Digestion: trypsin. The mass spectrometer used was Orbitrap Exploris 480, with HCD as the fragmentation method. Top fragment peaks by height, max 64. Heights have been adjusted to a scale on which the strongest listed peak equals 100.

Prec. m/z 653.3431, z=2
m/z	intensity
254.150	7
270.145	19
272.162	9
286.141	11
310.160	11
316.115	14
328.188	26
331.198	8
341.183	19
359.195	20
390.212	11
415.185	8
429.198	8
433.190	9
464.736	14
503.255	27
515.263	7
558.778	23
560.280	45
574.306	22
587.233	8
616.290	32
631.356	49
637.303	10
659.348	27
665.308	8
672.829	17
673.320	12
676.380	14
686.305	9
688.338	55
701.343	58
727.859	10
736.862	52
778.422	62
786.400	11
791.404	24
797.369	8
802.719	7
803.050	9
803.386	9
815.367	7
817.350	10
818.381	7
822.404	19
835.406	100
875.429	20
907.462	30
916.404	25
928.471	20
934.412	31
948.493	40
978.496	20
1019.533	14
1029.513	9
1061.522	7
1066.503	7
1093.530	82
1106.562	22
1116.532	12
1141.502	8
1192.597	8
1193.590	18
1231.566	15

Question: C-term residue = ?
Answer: Arginine [R].

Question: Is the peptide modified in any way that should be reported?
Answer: No modification to report.

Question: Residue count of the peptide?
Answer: 12 amino acid residues.

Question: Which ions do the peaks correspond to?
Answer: [(390.212, "y3 +QSR"), (631.356, "y6 +GAI"), (778.422, "y7 +F"), (907.462, "y8 +E"), (978.496, "y9 +A"), (1093.530, "y10 +D"), (1192.597, "y11 +V"), (328.188, "b3 +LVD"), (803.386, "b8"), (286.141, "internal VDA"), (316.115, "internal DAE"), (415.185, "internal VDAE")]

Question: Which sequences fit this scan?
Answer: LVDAEFGAIQSR (0.99)

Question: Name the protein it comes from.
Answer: Glucosylglycerol-phosphate synthase (HNV28_13845, A0A7Y4MRG0), residues 609 to 620 (other genes whose proteins hold it: 1).

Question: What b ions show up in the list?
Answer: b3 and b8.

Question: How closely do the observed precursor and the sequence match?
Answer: Expected m/z 653.3435; deviation -0.6 ppm.